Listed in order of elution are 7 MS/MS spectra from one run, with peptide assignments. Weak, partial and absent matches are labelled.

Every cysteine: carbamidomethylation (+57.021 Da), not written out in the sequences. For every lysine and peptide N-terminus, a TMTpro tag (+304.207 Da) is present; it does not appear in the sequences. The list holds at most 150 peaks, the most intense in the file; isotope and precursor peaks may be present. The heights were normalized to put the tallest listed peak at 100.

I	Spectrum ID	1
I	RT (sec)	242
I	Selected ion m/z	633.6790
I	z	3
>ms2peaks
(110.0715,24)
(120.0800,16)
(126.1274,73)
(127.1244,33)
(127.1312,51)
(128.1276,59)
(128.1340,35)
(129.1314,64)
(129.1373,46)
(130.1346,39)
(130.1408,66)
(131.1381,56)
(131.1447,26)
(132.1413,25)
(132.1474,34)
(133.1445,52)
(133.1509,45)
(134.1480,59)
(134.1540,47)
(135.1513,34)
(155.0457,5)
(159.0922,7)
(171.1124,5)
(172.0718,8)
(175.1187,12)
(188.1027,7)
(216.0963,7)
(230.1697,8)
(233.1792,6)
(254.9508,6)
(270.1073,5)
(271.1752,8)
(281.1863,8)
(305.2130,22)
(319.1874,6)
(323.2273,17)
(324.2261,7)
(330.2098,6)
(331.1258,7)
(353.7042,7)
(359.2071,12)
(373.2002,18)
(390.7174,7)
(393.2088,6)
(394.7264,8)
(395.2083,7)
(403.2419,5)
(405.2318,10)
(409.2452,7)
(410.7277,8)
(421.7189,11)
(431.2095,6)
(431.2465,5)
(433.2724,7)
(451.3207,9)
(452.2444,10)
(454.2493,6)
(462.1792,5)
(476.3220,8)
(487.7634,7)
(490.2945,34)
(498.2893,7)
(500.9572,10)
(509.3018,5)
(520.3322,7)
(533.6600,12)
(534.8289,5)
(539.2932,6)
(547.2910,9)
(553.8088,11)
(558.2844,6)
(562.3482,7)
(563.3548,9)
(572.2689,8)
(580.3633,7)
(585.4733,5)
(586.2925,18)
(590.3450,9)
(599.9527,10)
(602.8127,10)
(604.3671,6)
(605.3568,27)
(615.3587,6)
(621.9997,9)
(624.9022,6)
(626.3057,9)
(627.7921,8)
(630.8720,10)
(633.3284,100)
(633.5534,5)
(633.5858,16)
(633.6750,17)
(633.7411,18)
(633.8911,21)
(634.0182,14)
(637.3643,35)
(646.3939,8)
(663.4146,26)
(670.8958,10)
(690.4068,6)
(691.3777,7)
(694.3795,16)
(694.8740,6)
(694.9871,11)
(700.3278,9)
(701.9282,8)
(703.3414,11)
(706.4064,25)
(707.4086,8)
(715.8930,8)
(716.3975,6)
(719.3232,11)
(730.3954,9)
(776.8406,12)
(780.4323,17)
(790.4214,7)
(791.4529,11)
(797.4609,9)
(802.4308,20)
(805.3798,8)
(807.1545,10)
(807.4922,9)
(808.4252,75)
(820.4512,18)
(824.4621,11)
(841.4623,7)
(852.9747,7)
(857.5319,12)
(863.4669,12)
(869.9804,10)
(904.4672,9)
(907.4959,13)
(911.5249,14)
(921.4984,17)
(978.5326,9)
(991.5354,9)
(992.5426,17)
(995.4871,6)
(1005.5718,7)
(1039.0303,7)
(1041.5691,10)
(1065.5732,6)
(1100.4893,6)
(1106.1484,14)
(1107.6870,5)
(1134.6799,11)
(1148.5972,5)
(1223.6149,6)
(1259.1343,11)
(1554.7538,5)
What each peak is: 451.32 -> y1+, 605.36 -> y3+, 706.41 -> y4+, 353.70 -> y4++, 820.45 -> y5+, 410.73 -> y5++, 921.50 -> y6+, 992.54 -> y7+, 433.27 -> b1+, 490.29 -> b2+, 637.36 -> b3+, 694.38 -> b4+, 808.43 -> b5+, 907.50 -> b6+, 978.53 -> b7+, 802.43 -> y5-H2O+, 904.47 -> y6-NH3+, 452.24 -> y6-H2O++, 487.76 -> y7-H2O++, 790.42 -> b5-H2O+, 780.43 -> a5+, 633.68 -> precursor+++, 120.08 -> imm F, 305.21 -> intact tag, 126.13 -> tag reporter, 127.12 -> tag reporter, 127.13 -> tag reporter, 128.13 -> tag reporter, 128.13 -> tag reporter, 129.13 -> tag reporter, 129.14 -> tag reporter, 130.13 -> tag reporter, 130.14 -> tag reporter, 131.14 -> tag reporter, 131.14 -> tag reporter, 132.14 -> tag reporter, 132.15 -> tag reporter, 133.14 -> tag reporter, 133.15 -> tag reporter, 134.15 -> tag reporter, 134.15 -> tag reporter, 135.15 -> tag reporter, 707.41 -> y4+ 13C
Ranking:
* QGFGNVATNTD[Dehydrated]GK [more likely than not, 80%]
* QGFGNVATNT[Dehydrated]DGK [less likely, 5%]
The fragments leave the site open.
Species: Homo sapiens

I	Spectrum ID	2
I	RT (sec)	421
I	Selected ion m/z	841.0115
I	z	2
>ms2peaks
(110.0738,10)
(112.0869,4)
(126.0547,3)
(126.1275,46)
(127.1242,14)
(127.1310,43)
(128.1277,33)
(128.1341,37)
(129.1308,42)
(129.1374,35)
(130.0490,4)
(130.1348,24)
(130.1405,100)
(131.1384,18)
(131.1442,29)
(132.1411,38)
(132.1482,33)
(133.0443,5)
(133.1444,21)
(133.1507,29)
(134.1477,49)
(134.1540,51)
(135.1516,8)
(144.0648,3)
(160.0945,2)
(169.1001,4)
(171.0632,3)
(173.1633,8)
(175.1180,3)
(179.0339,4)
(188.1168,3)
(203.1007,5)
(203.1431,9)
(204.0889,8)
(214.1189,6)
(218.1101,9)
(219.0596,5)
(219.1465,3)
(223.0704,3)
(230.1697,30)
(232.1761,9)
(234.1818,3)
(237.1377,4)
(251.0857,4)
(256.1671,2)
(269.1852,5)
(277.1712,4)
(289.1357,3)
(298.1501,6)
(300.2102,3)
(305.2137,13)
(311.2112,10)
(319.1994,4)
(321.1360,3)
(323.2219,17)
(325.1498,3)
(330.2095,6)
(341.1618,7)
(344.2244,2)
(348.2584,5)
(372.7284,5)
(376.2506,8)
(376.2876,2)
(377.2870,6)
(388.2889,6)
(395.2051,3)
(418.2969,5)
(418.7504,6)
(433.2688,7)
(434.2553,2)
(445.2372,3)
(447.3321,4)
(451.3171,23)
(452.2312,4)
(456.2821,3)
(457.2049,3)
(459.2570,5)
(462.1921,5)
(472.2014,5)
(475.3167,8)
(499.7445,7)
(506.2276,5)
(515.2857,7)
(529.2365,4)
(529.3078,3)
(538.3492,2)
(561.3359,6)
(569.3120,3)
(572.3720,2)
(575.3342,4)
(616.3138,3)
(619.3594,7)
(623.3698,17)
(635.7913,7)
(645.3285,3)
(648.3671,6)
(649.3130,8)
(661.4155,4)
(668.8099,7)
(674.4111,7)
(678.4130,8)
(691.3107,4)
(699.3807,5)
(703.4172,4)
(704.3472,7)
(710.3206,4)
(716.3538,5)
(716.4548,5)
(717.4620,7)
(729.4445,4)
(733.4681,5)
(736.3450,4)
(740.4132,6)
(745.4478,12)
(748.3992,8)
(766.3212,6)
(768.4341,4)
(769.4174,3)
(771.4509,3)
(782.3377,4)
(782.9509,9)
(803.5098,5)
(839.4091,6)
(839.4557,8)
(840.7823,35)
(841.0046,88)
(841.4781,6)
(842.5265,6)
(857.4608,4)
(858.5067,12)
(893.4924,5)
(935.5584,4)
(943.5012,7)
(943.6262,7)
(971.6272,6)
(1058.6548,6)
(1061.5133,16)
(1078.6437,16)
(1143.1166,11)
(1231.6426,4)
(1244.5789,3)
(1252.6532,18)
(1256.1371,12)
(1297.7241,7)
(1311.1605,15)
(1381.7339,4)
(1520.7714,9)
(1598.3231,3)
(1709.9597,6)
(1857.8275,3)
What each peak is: 451.32 -> y1+, 623.37 -> y3+, 1078.64 -> y8+, 376.25 -> b1+, 475.32 -> b2+, 674.41 -> b4+, 745.45 -> b5+, 971.63 -> b7+, 1058.65 -> b8+, 348.26 -> a1+, 447.33 -> a2+, 943.63 -> a7+, 841.00 -> precursor++, 305.21 -> intact tag, 126.13 -> tag reporter, 127.12 -> tag reporter, 127.13 -> tag reporter, 128.13 -> tag reporter, 128.13 -> tag reporter, 129.13 -> tag reporter, 129.14 -> tag reporter, 130.13 -> tag reporter, 130.14 -> tag reporter, 131.14 -> tag reporter, 131.14 -> tag reporter, 132.14 -> tag reporter, 132.15 -> tag reporter, 133.14 -> tag reporter, 133.15 -> tag reporter, 134.15 -> tag reporter, 134.15 -> tag reporter, 135.15 -> tag reporter
Ranking:
* AVQAAILSGDK [almost certain, 99%]
Modifications: only the fixed ones
Elemental formula: C62[13C]14H131N15[15N]4O22
Theoretical neutral mass: 1680.0067 Da
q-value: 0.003
Species: Homo sapiens

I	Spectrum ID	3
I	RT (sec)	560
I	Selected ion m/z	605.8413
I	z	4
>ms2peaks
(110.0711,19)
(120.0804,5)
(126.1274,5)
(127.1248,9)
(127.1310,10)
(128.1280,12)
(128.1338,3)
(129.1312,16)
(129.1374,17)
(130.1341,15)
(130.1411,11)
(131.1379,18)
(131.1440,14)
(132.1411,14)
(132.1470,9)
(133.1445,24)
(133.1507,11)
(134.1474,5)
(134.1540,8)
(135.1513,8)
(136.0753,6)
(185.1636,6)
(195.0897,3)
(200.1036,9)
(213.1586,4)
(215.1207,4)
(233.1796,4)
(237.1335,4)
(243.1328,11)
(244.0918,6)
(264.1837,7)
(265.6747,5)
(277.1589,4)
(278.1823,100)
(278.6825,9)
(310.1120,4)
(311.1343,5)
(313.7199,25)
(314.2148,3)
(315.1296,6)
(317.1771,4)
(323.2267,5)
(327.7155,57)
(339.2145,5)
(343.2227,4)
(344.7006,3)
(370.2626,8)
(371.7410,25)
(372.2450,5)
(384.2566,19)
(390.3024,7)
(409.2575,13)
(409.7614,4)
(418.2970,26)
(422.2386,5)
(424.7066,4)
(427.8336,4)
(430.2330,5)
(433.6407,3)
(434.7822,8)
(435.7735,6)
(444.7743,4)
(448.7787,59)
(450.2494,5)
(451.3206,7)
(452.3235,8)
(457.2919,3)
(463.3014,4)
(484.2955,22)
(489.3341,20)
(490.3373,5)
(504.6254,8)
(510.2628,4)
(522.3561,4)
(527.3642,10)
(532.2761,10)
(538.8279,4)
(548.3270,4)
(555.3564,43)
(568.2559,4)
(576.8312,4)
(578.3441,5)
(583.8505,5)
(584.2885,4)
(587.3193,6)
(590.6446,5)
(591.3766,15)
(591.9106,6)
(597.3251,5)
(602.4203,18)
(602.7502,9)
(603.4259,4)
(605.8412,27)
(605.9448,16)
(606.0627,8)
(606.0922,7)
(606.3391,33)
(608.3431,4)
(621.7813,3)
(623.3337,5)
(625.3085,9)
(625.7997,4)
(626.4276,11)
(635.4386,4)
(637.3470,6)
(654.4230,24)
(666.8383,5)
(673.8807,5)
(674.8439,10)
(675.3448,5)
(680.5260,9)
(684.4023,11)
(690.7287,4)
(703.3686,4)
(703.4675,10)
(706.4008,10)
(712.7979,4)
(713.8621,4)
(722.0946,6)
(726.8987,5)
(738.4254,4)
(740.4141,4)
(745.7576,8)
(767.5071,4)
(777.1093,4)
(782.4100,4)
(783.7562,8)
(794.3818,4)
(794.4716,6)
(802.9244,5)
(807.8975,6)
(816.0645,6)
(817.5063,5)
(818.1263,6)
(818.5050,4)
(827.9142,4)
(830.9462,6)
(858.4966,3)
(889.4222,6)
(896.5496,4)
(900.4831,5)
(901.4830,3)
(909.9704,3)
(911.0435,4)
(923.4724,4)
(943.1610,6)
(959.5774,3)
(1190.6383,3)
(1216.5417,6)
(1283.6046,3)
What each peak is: 451.32 -> y1+, 591.38 -> y3+, 706.40 -> y4+, 422.24 -> y5++, 900.48 -> y6+, 532.28 -> y7++, 625.31 -> y9++, 674.84 -> y10++, 909.97 -> y16++, 418.30 -> b1+, 489.33 -> b2+, 602.42 -> b3+, 703.47 -> b4+, 817.51 -> b6+, 959.58 -> b8+, 344.70 -> y4-H2O++, 390.30 -> a1+, 605.84 -> precursor++++, 110.07 -> imm H, 136.08 -> imm Y, 126.13 -> tag reporter, 127.12 -> tag reporter, 127.13 -> tag reporter, 128.13 -> tag reporter, 128.13 -> tag reporter, 129.13 -> tag reporter, 129.14 -> tag reporter, 130.13 -> tag reporter, 130.14 -> tag reporter, 131.14 -> tag reporter, 131.14 -> tag reporter, 132.14 -> tag reporter, 132.15 -> tag reporter, 133.14 -> tag reporter, 133.15 -> tag reporter, 134.15 -> tag reporter, 134.15 -> tag reporter, 135.15 -> tag reporter, 490.34 -> b2+ 13C, 603.43 -> b3+ 13C, 606.09 -> precursor++++ 13C, 675.34 -> y10++ 13C, 818.51 -> b6+ 13C, 901.48 -> y6+ 13C
Ranking:
* IALTGGAALVADYGHDGT[Dehydrated]K [highly likely, 85%]
Modifications: dehydration on T18
Elemental formula: C96[13C]14H176N24[15N]4O32
Theoretical neutral mass: 2419.3357 Da
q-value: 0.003
Species: Homo sapiens

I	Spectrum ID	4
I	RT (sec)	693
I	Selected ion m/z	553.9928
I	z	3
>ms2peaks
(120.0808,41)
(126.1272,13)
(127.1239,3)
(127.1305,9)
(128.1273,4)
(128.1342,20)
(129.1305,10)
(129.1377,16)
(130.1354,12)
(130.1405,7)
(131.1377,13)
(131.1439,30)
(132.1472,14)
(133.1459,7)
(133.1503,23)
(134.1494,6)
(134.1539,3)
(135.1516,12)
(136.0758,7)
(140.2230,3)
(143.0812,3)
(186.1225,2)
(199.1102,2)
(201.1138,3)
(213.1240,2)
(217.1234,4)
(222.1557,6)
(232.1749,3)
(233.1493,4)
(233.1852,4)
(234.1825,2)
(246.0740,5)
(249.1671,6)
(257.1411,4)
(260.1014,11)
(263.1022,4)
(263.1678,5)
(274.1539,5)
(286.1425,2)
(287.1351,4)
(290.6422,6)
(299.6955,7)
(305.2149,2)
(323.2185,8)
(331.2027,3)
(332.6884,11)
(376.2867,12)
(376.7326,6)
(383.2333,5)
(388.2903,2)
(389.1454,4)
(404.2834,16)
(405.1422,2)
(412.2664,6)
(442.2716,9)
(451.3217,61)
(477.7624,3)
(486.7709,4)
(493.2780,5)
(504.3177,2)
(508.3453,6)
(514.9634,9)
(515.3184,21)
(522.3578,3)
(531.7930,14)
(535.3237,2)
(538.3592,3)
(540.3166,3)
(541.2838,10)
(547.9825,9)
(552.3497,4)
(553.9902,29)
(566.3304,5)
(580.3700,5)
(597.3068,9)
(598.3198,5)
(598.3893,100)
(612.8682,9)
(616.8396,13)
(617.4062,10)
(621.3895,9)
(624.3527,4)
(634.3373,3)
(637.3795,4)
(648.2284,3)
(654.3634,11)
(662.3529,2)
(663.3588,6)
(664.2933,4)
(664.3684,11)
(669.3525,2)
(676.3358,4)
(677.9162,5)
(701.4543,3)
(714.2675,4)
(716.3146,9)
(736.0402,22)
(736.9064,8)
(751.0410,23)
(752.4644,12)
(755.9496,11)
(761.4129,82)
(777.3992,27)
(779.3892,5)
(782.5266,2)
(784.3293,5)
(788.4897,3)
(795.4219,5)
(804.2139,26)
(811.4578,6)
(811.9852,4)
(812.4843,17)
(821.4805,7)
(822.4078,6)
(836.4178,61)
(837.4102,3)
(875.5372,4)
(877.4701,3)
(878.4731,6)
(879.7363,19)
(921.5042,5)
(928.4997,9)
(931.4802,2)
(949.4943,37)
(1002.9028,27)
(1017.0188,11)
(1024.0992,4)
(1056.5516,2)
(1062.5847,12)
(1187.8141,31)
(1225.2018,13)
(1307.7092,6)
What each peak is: 451.32 -> y1+, 598.39 -> y2+, 299.70 -> y2++, 404.28 -> b1+, 535.32 -> b2+, 664.37 -> b3+, 779.39 -> b4+, 836.42 -> b5+, 949.49 -> b6+, 1062.58 -> b7+, 931.48 -> b6-H2O+, 376.29 -> a1+, 921.50 -> a6+, 547.98 -> precursor-H2O+++, 553.99 -> precursor+++, 286.14 -> internal N[Deamidated]GL, 120.08 -> imm F, 305.21 -> intact tag, 126.13 -> tag reporter, 127.12 -> tag reporter, 127.13 -> tag reporter, 128.13 -> tag reporter, 128.13 -> tag reporter, 129.13 -> tag reporter, 129.14 -> tag reporter, 130.14 -> tag reporter, 130.14 -> tag reporter, 131.14 -> tag reporter, 131.14 -> tag reporter, 132.15 -> tag reporter, 133.15 -> tag reporter, 133.15 -> tag reporter, 134.15 -> tag reporter, 134.15 -> tag reporter, 135.15 -> tag reporter
Ranking:
* VMEN[Deamidated]GLLFK [almost certain, 99%]
Modifications: deamidation on N4
Elemental formula: C64[13C]14H128N12[15N]4O20S
Theoretical neutral mass: 1658.9563 Da
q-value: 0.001
Species: Homo sapiens

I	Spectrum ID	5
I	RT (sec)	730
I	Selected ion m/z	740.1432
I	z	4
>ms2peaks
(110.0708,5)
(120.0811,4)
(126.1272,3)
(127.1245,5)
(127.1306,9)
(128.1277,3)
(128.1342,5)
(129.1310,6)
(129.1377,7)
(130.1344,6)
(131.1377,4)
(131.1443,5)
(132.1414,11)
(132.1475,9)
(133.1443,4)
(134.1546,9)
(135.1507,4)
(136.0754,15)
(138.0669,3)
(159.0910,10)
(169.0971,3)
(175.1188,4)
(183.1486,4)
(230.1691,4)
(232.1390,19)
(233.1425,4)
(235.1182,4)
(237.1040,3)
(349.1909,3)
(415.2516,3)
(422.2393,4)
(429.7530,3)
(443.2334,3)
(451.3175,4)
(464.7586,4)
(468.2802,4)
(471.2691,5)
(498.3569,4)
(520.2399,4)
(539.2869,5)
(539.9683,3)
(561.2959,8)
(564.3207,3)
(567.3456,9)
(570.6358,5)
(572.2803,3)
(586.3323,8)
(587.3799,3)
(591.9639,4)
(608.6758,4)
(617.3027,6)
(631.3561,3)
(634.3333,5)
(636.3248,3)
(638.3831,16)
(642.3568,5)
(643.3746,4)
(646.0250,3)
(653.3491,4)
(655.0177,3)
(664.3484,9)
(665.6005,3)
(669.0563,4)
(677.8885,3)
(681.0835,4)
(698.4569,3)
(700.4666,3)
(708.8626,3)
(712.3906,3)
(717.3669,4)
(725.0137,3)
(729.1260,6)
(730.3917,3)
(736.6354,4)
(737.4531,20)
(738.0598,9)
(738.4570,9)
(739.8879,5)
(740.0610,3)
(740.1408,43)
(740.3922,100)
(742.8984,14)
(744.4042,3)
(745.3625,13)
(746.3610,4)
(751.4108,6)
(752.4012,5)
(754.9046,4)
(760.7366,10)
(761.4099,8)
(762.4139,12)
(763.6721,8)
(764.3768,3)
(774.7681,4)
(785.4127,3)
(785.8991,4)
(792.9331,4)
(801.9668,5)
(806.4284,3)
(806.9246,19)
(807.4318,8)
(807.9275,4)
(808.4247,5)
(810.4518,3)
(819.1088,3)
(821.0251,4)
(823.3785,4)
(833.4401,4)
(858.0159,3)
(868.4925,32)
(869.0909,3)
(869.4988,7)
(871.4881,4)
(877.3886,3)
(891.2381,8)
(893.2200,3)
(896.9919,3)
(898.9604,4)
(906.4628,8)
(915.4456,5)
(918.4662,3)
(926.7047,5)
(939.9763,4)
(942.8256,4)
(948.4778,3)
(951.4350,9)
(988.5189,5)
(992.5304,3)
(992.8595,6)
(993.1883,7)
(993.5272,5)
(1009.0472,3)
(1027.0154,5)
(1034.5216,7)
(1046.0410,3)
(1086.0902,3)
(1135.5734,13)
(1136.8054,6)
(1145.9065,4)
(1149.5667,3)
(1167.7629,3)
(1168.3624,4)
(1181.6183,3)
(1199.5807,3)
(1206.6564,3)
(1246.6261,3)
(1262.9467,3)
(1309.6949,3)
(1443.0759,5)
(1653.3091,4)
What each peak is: 175.12 -> y1+, 232.14 -> y2+, 561.30 -> y5+, 906.46 -> y8+, 1034.52 -> y10+, 1135.57 -> y11+, 948.48 -> y18++, 468.28 -> b1+, 567.35 -> b2+, 638.38 -> b3+, 737.45 -> b4+, 868.49 -> b5+, 742.90 -> b11++, 806.92 -> b12++, 642.36 -> y6-H2O+, 664.35 -> y13-H2O++, 785.90 -> y15-H2O++, 939.98 -> y18-NH3++, 740.14 -> precursor++++, 617.30 -> internal PPHIGD, 110.07 -> imm H, 136.08 -> imm Y, 126.13 -> tag reporter, 127.12 -> tag reporter, 127.13 -> tag reporter, 128.13 -> tag reporter, 128.13 -> tag reporter, 129.13 -> tag reporter, 129.14 -> tag reporter, 130.13 -> tag reporter, 131.14 -> tag reporter, 131.14 -> tag reporter, 132.14 -> tag reporter, 132.15 -> tag reporter, 133.14 -> tag reporter, 134.15 -> tag reporter, 135.15 -> tag reporter, 233.14 -> y2+ 13C, 738.46 -> b4+ 13C, 740.39 -> precursor++++ 13C, 807.43 -> b12++ 13C, 807.93 -> b12++ 13C2, 808.42 -> b12++ 13C3, 869.50 -> b5+ 13C
Ranking:
* YVAVMPPHIGDQPLTGAYT[Dehydrated]VTLDGR [less likely, 30%]
* YVAVMPPHIGDQPLTGAYTVT[Dehydrated]LDGR [less likely, 20%]
* YVAVMPPHIGDQPLTGAYTVTLD[Dehydrated]GR [less likely, 10%]
The fragments leave the site open.

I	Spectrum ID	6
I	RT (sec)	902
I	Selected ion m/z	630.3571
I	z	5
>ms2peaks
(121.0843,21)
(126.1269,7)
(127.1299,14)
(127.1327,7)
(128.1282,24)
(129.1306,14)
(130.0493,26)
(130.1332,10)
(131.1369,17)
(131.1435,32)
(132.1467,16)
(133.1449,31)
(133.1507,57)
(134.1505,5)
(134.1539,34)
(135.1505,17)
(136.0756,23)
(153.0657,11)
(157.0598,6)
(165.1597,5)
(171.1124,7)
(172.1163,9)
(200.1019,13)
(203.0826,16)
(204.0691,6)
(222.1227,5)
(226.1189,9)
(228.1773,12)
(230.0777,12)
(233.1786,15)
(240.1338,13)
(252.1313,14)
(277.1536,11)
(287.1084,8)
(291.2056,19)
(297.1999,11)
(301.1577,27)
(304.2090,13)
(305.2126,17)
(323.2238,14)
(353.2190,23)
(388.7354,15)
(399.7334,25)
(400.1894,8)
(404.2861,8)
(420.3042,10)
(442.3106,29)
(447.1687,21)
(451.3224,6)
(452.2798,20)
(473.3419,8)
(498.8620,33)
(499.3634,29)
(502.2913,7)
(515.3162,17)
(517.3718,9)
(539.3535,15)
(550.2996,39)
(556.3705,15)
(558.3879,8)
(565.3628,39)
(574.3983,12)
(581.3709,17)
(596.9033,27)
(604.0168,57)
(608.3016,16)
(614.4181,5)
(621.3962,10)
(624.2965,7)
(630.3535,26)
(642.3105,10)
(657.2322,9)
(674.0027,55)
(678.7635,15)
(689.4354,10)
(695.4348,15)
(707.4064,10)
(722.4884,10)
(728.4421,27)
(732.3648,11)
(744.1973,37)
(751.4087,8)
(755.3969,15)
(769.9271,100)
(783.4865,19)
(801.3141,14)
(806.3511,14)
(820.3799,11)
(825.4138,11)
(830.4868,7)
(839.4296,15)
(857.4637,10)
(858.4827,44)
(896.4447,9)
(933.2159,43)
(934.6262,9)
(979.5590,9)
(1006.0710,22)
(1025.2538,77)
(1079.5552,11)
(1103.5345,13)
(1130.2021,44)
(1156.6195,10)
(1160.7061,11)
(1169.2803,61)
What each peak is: 451.32 -> y1+, 442.31 -> y2++, 498.86 -> y3++, 556.37 -> y4++, 452.28 -> b1+, 565.36 -> b2+, 728.44 -> b3+, 857.46 -> b4+, 1156.62 -> b7+, 136.08 -> imm Y, 305.21 -> intact tag, 126.13 -> tag reporter, 127.13 -> tag reporter, 127.13 -> tag reporter, 128.13 -> tag reporter, 129.13 -> tag reporter, 130.13 -> tag reporter, 131.14 -> tag reporter, 131.14 -> tag reporter, 132.15 -> tag reporter, 133.14 -> tag reporter, 133.15 -> tag reporter, 134.15 -> tag reporter, 134.15 -> tag reporter, 135.15 -> tag reporter, 499.36 -> y3++ 13C
Ranking:
* FLYEELGLDSTSVFEDLKK at M+2 [highly likely, 90%]
Modifications: only the fixed ones
Elemental formula: C127[13C]21H232N24[15N]6O43
Theoretical neutral mass: 3144.7416 Da
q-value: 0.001
Species: Homo sapiens

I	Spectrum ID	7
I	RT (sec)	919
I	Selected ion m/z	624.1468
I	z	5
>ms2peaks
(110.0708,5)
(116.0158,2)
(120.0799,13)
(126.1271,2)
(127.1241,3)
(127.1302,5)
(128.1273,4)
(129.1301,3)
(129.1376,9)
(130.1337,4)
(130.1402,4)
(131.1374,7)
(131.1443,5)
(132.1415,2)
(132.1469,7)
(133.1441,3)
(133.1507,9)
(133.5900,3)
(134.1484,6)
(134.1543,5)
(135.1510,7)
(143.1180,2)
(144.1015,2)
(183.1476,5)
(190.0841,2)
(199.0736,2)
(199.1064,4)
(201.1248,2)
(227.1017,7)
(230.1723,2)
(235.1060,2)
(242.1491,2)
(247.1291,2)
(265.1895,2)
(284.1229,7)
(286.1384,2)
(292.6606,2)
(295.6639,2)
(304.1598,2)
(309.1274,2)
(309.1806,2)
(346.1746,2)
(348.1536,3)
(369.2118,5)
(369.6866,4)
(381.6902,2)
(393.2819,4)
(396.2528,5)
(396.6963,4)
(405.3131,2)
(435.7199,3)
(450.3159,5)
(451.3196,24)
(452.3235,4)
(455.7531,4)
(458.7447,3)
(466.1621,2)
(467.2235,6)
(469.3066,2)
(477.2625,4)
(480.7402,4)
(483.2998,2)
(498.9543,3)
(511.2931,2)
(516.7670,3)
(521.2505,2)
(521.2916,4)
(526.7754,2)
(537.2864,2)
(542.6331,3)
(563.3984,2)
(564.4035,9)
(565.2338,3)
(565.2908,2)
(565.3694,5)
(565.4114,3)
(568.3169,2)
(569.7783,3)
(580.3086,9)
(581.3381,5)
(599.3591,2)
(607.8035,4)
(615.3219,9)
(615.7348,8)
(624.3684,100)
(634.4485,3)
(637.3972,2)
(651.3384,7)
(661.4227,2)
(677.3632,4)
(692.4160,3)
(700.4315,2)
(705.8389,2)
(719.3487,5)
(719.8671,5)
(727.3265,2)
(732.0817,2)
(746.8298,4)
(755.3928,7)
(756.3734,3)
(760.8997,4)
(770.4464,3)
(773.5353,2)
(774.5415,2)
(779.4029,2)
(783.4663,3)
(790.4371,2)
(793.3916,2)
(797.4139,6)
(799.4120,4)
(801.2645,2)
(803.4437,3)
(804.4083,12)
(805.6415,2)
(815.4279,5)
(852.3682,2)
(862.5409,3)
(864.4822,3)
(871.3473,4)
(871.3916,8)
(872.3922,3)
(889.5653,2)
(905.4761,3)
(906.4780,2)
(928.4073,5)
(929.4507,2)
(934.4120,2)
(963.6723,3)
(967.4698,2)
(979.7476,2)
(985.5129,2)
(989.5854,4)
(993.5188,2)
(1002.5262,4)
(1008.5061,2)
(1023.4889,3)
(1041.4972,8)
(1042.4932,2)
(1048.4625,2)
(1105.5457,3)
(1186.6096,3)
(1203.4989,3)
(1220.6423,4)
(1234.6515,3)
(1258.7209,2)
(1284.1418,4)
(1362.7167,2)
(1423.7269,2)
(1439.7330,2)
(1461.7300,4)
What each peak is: 451.32 -> y1+, 564.40 -> y2+, 774.54 -> y4+, 889.57 -> y5+, 783.47 -> y11++, 989.59 -> y15++, 692.42 -> y16+++, 756.37 -> b4+, 871.39 -> b5+, 1041.50 -> b7+, 1023.49 -> b7-H2O+, 284.12 -> internal GPE, 286.14 -> internal GDL, 467.22 -> internal DTHL, 677.36 -> internal PDTHLL, 110.07 -> imm H, 120.08 -> imm F, 126.13 -> tag reporter, 127.12 -> tag reporter, 127.13 -> tag reporter, 128.13 -> tag reporter, 129.13 -> tag reporter, 129.14 -> tag reporter, 130.13 -> tag reporter, 130.14 -> tag reporter, 131.14 -> tag reporter, 131.14 -> tag reporter, 132.14 -> tag reporter, 132.15 -> tag reporter, 133.14 -> tag reporter, 133.15 -> tag reporter, 134.15 -> tag reporter, 134.15 -> tag reporter, 135.15 -> tag reporter, 452.32 -> y1+ 13C, 872.39 -> b5+ 13C, 1042.49 -> b7+ 13C
Ranking:
* FCSGDLGPEGILPDTHLLDPLLK at M+1 [highly likely, 85%]
Modifications: only the fixed ones
Elemental formula: C129[13C]14H229N29[15N]4O41S
Theoretical neutral mass: 3114.6921 Da
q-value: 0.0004
Species: Homo sapiens

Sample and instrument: Organism(s): Homo sapiens. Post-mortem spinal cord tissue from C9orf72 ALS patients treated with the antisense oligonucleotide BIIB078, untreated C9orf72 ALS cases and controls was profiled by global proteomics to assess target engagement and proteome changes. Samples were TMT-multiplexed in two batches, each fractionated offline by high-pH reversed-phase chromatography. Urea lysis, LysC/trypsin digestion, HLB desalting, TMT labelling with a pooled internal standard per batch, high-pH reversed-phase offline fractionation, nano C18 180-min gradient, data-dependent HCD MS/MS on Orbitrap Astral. The sample: run type: fraction series; material: spinal cord tissue; extract: high-pH reversed-phase peptide fraction; fraction: 05. Proteolysis: trypsin. Measured on Orbitrap Astral (HCD).